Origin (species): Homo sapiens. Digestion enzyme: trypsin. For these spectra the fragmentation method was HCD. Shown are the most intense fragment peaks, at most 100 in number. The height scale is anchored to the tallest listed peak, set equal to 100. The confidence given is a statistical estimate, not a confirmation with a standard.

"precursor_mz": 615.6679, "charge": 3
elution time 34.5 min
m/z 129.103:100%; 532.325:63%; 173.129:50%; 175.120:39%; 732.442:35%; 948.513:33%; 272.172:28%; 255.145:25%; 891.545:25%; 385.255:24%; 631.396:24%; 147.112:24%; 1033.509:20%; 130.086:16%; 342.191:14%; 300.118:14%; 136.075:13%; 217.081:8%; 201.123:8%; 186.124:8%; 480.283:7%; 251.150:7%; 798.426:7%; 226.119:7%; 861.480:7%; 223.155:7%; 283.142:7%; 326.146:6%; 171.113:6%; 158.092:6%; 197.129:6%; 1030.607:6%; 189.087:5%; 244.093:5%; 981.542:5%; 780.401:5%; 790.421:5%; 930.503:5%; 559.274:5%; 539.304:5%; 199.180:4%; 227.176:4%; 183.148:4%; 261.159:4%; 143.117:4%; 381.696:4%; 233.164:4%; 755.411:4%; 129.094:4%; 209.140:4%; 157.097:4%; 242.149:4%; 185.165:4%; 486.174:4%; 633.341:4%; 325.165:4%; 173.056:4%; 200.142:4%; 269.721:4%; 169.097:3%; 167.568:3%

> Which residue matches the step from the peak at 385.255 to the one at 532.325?
Delta = 147.070; match: phenylalanine (F) (residue mass 147.068).

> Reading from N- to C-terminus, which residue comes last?
Arginine [R].

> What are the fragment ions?
| m/z | ion |
|---|---|
| 129.103 | GV-CO internal |
| 157.097 | GV internal |
| 158.092 | y1-NH3+ |
| 173.129 | VT-CO internal |
| 175.120 | y1+ |
| 186.124 | GK internal |
| 189.087 | SE-CO internal |
| 197.129 | PV internal |
| 201.123 | VT internal |
| 217.081 | SE internal |
| 233.164 | FL-CO internal |
| 255.145 | y2-NH3+ |
| 261.159 | FL internal |
| 272.172 | y2+ |
| 325.165 | b3-H2O+ |
| 326.146 | b3-NH3+ |
| 385.255 | y3+ |
| 532.325 | y4+ |
| 539.304 | b5+ |
| 631.396 | y5+ |
| 732.442 | y6+ |
| 780.401 | b8-H2O+ |
| 798.426 | b8+ |
| 861.480 | y7+ |
| 930.503 | y8-H2O+ |
| 948.513 | y8+ |

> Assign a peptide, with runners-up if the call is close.
(+43.01)-NGKPVTTGVSETVFLPR (secure)

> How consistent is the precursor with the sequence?
Calculated m/z: 615.6670; error: +1.4 ppm.

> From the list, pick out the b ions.
b5 and b8.

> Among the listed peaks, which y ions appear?
y1, y2, y3, y4, y5, y6, y7 and y8.